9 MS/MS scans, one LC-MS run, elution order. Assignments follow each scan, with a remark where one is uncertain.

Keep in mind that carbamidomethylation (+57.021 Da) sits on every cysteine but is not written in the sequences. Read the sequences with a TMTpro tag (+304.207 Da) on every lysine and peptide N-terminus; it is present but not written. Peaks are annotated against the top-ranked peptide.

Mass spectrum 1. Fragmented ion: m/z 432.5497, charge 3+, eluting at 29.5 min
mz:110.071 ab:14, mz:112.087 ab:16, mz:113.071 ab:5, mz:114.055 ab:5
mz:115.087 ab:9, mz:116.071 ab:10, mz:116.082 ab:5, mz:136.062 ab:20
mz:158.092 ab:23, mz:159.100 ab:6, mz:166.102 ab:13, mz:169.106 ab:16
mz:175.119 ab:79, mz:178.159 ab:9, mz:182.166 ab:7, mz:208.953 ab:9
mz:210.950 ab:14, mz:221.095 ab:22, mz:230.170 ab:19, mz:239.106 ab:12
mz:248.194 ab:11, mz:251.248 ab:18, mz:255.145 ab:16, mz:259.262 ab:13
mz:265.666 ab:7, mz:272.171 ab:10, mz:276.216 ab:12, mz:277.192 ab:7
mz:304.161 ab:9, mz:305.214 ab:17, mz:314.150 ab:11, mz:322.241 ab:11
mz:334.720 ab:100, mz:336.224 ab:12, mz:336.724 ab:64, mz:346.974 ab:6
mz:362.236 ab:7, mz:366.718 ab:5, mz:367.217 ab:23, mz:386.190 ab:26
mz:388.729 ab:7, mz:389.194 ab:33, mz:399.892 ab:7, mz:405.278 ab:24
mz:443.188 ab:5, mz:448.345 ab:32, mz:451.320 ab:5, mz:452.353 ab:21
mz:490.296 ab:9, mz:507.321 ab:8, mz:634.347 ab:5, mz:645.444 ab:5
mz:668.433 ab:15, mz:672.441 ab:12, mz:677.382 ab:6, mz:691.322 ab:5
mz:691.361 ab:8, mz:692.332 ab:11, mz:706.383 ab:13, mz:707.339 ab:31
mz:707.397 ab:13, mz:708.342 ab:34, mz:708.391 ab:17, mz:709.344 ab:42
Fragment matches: -
Possible sequences: no reliable match
Measured neutral mass: 1294.627 Da

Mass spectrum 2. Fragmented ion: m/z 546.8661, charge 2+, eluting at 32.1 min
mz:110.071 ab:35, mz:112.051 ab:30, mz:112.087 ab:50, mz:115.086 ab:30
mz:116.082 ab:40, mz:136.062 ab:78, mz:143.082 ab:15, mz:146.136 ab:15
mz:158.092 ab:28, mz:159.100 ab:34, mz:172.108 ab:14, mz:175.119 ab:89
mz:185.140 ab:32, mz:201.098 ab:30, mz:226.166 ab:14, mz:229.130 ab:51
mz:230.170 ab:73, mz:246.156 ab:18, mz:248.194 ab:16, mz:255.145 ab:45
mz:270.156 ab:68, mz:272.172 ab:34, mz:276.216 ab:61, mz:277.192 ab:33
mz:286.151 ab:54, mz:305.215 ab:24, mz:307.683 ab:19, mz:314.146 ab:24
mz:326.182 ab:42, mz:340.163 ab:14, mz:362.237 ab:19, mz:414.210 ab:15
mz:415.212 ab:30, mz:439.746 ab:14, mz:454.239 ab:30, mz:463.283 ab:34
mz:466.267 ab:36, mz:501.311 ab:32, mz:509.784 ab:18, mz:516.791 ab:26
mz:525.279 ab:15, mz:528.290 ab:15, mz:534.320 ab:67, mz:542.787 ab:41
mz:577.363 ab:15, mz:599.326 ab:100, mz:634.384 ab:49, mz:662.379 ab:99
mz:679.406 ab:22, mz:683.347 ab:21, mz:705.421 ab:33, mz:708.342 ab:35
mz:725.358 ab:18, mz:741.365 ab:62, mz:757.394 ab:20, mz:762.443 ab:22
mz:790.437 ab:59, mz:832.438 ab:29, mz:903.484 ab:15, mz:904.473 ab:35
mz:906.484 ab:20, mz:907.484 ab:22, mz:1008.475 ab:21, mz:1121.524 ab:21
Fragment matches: -
Possible sequences: none found
Measured neutral mass: 1091.718 Da

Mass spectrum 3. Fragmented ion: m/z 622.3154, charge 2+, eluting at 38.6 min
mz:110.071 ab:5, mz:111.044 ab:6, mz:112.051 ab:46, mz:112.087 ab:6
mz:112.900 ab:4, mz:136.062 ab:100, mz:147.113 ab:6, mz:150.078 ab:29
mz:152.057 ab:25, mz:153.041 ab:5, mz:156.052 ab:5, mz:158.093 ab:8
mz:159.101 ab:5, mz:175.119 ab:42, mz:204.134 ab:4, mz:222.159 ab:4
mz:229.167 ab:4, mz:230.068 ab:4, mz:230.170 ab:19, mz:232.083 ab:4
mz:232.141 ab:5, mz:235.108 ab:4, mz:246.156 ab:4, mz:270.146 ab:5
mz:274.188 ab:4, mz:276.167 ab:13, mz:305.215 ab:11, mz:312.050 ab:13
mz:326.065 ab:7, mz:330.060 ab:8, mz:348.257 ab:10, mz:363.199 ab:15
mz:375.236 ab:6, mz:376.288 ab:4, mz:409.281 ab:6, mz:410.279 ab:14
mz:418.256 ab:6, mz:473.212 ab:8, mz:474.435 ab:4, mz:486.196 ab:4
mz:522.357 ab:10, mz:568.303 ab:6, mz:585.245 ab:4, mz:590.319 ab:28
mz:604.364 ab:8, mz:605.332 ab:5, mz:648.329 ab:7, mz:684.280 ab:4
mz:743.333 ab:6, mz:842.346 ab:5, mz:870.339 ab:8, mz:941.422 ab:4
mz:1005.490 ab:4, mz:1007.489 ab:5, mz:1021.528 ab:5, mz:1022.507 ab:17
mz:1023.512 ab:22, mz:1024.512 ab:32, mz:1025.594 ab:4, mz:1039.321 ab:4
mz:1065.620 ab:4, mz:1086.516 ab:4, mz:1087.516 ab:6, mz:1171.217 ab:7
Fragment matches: -
Possible sequences: unassigned
Measured neutral mass: 1242.616 Da

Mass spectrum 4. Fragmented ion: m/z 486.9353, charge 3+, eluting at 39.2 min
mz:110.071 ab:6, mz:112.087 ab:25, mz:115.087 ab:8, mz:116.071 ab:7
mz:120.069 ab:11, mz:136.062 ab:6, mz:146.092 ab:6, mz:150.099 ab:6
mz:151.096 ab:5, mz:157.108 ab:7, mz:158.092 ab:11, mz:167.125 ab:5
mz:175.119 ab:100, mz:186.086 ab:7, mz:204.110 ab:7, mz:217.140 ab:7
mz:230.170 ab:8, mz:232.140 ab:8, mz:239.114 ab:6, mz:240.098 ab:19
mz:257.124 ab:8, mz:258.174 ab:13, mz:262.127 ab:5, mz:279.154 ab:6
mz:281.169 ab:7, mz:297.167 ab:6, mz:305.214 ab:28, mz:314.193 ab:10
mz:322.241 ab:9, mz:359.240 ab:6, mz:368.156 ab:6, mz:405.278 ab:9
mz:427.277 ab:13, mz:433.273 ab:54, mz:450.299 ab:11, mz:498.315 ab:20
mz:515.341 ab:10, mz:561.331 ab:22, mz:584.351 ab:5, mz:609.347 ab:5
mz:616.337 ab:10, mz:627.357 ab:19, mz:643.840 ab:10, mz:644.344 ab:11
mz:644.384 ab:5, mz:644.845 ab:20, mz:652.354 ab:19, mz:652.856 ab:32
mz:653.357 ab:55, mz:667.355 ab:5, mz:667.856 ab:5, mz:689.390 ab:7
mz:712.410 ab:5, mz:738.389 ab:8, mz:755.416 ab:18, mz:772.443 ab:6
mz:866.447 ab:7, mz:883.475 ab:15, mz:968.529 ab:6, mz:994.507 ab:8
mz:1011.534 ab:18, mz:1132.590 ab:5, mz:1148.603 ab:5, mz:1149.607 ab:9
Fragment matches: -
Possible sequences: no peptide assigned
Measured neutral mass: 1457.784 Da

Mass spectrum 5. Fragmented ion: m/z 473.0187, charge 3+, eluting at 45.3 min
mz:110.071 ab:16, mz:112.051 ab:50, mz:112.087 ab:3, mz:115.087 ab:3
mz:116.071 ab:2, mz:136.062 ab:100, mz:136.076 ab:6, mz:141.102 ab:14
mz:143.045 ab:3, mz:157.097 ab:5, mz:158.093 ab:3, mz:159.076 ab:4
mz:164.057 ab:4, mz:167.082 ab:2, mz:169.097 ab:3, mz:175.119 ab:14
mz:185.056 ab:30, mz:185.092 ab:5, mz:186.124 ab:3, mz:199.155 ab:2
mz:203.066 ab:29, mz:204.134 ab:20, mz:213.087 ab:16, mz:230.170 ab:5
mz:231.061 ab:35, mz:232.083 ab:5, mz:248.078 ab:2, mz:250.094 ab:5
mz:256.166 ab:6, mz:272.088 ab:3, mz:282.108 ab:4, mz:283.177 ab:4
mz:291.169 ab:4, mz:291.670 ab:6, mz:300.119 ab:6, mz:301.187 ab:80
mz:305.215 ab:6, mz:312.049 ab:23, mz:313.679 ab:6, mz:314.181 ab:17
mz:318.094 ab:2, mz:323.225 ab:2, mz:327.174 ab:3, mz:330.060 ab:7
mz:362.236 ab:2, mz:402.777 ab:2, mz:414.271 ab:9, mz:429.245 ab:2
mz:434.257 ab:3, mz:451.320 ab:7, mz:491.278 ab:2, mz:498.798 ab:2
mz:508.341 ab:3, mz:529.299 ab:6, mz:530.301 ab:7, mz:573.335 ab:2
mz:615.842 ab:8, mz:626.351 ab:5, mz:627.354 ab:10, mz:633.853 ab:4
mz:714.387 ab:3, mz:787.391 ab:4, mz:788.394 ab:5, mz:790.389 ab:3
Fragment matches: -
Possible sequences: not identified
Measured neutral mass: 1416.034 Da

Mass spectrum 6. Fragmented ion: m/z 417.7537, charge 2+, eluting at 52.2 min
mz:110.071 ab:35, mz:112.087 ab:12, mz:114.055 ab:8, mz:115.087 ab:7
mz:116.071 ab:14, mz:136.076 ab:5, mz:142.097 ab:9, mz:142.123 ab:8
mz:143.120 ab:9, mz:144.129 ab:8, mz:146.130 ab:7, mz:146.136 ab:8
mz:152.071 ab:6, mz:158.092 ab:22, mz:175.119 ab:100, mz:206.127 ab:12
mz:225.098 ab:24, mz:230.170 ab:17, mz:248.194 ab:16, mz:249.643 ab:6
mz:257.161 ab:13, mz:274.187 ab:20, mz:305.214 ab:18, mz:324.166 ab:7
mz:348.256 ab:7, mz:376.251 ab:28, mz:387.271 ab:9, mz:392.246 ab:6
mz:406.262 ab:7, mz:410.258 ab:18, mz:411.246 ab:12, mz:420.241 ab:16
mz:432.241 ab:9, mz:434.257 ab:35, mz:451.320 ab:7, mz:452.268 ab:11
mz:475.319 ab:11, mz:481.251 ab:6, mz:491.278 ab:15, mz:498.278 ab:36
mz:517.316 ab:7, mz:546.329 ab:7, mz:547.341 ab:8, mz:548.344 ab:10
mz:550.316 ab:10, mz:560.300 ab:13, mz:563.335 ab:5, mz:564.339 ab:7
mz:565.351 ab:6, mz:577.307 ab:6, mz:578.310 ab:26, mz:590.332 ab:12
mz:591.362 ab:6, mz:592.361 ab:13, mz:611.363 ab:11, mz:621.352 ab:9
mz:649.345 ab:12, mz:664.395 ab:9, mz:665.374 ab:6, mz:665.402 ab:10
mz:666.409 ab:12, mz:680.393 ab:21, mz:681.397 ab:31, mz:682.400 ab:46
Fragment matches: -
Possible sequences: not identified
Measured neutral mass: 833.493 Da

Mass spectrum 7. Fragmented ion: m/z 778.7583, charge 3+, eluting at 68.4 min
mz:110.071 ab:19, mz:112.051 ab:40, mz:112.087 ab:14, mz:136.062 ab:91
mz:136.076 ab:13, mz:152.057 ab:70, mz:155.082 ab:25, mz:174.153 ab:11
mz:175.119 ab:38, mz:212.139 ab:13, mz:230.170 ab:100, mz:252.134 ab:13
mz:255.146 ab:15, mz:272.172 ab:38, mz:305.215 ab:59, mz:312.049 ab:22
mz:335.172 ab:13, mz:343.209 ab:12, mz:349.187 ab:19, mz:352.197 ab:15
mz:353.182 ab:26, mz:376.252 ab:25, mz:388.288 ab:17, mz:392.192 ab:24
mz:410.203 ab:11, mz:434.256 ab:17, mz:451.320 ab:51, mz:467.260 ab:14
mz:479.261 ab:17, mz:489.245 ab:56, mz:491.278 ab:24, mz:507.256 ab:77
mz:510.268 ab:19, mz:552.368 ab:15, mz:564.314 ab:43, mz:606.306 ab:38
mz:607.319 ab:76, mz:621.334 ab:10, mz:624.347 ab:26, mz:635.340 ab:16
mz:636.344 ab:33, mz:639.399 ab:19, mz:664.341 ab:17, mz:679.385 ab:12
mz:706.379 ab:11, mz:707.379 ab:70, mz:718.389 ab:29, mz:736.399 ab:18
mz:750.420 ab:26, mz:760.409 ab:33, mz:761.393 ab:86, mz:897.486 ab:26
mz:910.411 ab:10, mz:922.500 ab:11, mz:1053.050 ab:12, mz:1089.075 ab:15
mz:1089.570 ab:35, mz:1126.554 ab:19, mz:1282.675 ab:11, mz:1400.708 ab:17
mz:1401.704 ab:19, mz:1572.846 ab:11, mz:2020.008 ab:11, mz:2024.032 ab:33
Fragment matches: -
Possible sequences: no confident match
Measured neutral mass: 2333.253 Da

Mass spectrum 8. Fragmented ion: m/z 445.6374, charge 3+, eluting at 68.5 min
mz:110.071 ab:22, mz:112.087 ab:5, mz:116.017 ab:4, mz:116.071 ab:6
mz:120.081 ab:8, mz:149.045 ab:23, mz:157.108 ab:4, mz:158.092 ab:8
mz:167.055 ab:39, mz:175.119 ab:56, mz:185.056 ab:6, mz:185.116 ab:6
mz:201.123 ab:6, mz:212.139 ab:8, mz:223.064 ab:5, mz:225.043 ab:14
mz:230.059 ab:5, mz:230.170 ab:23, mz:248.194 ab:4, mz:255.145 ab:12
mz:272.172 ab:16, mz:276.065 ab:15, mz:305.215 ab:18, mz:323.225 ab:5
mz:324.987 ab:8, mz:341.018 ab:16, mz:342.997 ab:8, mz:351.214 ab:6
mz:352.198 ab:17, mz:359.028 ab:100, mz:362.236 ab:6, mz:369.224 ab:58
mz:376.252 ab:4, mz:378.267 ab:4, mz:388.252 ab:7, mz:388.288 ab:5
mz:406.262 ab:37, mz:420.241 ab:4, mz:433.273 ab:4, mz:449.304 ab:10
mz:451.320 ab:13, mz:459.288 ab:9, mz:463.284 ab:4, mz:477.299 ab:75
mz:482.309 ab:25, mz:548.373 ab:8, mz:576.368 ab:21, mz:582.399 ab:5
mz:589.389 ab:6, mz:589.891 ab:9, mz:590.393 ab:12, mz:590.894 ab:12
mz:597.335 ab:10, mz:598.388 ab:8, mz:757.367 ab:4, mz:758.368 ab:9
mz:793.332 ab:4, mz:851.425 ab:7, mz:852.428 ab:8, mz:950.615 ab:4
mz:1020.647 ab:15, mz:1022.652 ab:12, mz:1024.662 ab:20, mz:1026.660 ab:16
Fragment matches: -
Possible sequences: none found
Measured neutral mass: 1333.890 Da
Several fragments fit a peptide of similar m/z: TAVCDIPPR/3 at m/z 444.91, with y1 175.119, y2 272.172, y3 369.224, b2 477.299, y4 482.309, b3 576.368, y5 597.335, y6 757.367, b5 851.425

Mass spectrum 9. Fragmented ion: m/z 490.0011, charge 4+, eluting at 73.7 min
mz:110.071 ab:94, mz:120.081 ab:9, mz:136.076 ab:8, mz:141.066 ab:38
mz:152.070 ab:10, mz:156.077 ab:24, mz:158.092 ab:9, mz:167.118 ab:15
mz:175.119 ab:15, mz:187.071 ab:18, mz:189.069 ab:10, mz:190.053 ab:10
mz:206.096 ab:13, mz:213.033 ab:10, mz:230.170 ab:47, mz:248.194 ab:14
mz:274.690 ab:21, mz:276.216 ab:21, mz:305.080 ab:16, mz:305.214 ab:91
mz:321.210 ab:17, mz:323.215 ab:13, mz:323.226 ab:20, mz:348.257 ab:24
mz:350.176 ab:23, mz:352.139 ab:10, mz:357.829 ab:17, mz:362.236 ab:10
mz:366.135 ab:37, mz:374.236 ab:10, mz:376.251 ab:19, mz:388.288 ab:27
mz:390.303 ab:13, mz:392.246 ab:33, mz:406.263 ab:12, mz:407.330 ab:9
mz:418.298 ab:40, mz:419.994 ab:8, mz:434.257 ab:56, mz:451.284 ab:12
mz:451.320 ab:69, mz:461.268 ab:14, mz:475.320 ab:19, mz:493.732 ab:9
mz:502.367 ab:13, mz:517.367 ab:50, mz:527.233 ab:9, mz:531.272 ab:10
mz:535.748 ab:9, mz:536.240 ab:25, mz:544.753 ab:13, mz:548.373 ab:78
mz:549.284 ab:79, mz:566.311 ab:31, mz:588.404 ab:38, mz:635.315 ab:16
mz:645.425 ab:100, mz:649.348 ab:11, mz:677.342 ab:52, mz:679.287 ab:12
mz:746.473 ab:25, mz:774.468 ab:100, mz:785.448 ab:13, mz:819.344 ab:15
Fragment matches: -
Possible sequences: none found
Measured neutral mass: 1955.975 Da

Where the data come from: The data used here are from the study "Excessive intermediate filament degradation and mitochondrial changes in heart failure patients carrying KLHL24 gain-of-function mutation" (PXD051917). The specimen is from Homo sapiens. Digestion: trypsin. Instrument = Orbitrap Exploris 480; fragmentation = HCD.